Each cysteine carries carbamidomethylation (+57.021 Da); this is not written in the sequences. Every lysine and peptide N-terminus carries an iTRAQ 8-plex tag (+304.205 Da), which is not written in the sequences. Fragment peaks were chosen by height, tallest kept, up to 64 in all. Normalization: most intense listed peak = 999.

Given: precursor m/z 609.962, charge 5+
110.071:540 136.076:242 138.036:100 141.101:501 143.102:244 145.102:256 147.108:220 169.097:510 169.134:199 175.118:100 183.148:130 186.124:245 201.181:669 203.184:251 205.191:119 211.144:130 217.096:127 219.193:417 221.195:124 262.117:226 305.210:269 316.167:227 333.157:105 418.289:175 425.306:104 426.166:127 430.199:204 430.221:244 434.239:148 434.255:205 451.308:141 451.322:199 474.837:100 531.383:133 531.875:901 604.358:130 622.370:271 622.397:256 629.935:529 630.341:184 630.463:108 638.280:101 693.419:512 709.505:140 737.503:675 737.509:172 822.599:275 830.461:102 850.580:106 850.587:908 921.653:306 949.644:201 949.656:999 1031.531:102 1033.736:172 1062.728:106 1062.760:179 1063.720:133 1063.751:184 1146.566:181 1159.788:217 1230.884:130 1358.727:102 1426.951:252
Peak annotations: y1 +K at 451.32, y3 +GN at 622.37, y4 +A at 693.42, y5 +H at 830.46, y8 +GGS at 1031.53, y9 +N[+0.9840] at 1146.57, y10++ +I at 630.34, y11 +V at 1358.73, b1 +K at 737.51, b2 +L at 850.59, b3 +V at 949.66, b4 +L at 1062.76, b4++ at 531.88, b5 +P at 1159.79, b6++ +V at 629.94, b8 +PA at 1426.95, a1 at 709.51, a2 at 822.60, a3 at 921.65, internal PA-CO at 141.10, internal PA at 169.10, internal LP-CO at 183.15, internal LP at 211.14, internal FN at 262.12, internal PAF at 316.17, imm H at 110.07, tag ion at 305.21
Leading candidate: KLVLPVPAFNVIN[+0.9840]GGSHAGNK, 98%
Modified residues: deamidation on N13; Calculated monoisotopic mass: 3044.7903 Da; Intensity explained: 55%; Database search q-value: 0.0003; Residues the ladder does not order: P7-A8, F9-N10, G14-S16, G19-N20

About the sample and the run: The sample originates from Arachis hypogaea. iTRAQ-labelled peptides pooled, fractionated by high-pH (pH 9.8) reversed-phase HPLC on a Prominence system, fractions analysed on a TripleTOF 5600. The sample: run type: fraction series; material: shell; extract: high-pH reversed-phase peptide fraction; itraq channels: mixed treatment conditions. Protein cleavage by trypsin. Instrument of acquisition: TripleTOF 5600.